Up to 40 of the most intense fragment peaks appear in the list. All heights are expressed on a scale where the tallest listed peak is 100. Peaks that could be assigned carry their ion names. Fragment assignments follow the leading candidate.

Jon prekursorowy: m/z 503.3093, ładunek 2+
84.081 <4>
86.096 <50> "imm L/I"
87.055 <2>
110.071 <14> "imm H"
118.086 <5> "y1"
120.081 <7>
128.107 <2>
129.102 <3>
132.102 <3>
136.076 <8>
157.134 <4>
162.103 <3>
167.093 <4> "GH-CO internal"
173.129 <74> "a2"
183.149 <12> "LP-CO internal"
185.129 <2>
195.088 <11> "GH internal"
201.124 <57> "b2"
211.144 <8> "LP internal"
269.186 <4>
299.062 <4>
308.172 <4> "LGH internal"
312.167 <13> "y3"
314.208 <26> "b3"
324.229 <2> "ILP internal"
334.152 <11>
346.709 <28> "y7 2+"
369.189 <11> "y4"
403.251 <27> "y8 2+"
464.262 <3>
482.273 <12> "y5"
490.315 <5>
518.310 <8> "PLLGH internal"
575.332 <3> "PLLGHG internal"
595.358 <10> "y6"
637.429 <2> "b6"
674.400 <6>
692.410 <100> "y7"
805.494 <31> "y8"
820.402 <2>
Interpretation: SILPLLGHGV
Reliability: near certain, 99%
PTMs: none | Formula: C47H80N12O12 | Calculated mass: 1004.6019 Da | Mass error: +2.2 ppm | Explained intensity: 87% | Bond coverage: 7 of 9 | From protein: WW domain-binding protein 11 (WBP11, Q9Y2W2) | Protein positions: 181-190

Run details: Sample origin: Homo sapiens. Protease: none. Precursors were fragmented using HCD; instrument: Orbitrap Fusion.